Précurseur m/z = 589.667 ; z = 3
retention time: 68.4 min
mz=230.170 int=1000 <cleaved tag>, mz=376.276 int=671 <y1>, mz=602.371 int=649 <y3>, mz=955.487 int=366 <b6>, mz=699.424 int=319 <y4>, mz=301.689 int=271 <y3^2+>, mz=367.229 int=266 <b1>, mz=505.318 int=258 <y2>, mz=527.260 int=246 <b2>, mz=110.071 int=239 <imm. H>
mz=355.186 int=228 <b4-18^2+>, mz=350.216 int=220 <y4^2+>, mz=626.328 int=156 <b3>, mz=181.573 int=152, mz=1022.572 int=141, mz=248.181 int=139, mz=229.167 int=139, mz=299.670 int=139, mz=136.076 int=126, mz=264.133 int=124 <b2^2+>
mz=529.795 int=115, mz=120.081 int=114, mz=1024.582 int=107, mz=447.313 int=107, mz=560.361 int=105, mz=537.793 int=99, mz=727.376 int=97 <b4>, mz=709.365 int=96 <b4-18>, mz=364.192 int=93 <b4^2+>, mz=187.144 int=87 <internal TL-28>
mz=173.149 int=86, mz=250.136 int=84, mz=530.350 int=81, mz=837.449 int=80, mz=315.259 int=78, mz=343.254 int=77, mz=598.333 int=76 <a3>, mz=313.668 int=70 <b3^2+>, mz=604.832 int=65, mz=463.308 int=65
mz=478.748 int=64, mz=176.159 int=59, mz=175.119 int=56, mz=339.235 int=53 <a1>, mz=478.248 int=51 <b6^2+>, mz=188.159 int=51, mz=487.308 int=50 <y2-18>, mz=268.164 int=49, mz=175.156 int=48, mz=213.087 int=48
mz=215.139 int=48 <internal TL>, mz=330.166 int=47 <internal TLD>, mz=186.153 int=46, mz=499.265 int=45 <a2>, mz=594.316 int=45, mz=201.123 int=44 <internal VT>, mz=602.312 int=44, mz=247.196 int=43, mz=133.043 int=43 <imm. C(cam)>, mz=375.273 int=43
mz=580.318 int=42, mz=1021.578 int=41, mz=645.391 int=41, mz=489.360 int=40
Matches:
- [TMT6plex]-HC[Carbamidomethyl]VTLDLPPEK[TMT6plex] | near certain, 99%
Mods: a TMT 6/10/11-plex tag on the N-terminus, carbamidomethylation on C2 and a TMT 6/10/11-plex tag on K11; Cleavages seen: 9 of 10; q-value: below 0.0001; From protein: Leucine-rich PPR motif-containing protein, mitochondrial (Lrpprc, Q6PB66); Position in protein: 378-388; Taxon: Mus musculus; Neutral mass: 1765.979 Da

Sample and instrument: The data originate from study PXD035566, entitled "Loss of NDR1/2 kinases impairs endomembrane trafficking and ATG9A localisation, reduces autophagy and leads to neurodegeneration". The biological material was derived from Mus musculus. Experimental condition: strain: C57BL/6J background; material: hippocampus; time: postnatal day 20; extract: total proteome (phospho-enrichment flow-through), high-pH reversed-phase fraction; tmt mix: 5 control and 5 Ndr1/2 double knockout hippocampi; fraction: high-pH fraction 4. Protease for the digest: trypsin. Spectra were recorded on Orbitrap Eclipse using HCD fragmentation.